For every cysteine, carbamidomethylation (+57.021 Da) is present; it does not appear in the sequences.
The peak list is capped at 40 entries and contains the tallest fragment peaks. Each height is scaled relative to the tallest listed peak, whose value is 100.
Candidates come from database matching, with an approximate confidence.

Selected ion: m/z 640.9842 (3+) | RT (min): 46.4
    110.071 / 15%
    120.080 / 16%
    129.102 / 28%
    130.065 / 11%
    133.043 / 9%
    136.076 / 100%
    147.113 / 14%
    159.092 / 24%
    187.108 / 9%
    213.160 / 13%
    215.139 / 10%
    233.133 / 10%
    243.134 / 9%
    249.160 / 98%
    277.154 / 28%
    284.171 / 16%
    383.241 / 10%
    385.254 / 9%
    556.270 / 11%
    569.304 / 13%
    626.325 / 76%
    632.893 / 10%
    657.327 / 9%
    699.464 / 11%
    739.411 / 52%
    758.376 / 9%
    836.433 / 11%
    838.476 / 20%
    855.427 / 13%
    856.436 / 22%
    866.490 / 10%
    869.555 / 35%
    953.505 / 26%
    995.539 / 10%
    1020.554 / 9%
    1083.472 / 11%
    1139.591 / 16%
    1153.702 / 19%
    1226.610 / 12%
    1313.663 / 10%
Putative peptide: YLETTSSWDVLGADVHK
Reliability: 0.99
Modified residues: none
Mass error: +2.2 ppm
Share of listed intensity explained: 72%
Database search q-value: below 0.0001
Measured neutral mass: 1919.931 Da
What each peak is:
136.076: immonium Y
249.160: a2
626.325: y6
739.411: y7
277.154: b2
129.102: y1-H2O
953.505: y9
159.092: immonium W
838.476: y8
1139.591: y10
284.171: y2
110.071: immonium H
147.113: y1
213.160: VL internal
569.304: y5
1226.610: y11
1083.472: b9
215.139: LE-CO internal
383.241: y3
758.376: y14²⁺
657.327: y12²⁺
243.134: LE internal

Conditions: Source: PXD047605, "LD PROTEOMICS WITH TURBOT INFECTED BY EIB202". The sample comes from Scophthalmus maximus. Recorded for this sample: material: liver lipid droplets; time: 48 hours post-injection; treatment: PBS injection (control). The protease used was trypsin. Recorded with HCD fragmentation (instrument: Q Exactive HF).